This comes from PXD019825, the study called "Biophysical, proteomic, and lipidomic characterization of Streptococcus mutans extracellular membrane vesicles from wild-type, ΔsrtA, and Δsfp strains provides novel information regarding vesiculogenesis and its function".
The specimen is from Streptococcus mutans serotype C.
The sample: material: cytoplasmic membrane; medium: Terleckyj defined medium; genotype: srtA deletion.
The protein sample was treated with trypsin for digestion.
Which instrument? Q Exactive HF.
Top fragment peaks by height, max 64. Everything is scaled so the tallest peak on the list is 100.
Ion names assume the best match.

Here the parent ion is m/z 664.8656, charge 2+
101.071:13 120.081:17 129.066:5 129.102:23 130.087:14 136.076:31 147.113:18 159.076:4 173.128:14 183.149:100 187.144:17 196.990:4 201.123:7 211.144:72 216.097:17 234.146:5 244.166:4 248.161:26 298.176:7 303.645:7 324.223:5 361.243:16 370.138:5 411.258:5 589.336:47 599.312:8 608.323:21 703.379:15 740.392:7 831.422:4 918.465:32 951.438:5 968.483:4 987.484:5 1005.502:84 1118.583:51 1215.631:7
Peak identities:
147.113  y1
248.161  y2
361.243  y3
589.336  y5
703.379  y6
918.465  y8
1005.502  y9
1118.583  y10
1215.631  y11
608.323  y11++
211.144  b2
411.258  b4
740.392  b7
968.483  b9
129.102  y1-H2O
130.087  y1-NH3
987.484  y9-H2O
599.312  y11-H2O++
183.149  a2
173.128  int LS-CO
201.123  int LS
216.097  int SQ
298.176  int PLS
101.071  imm Q
Sequences that fit: {"LPLSSQNPMLTK": "99%"}
Chemical formula: C58H101N15O18S
Theoretical neutral mass: 1327.7170 Da
Explained intensity: 85%
Bond coverage: 9 of 11
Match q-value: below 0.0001
Source protein: Ribosome biogenesis GTPase A (ylqF, A0AAX1K581)
Residues: 36-47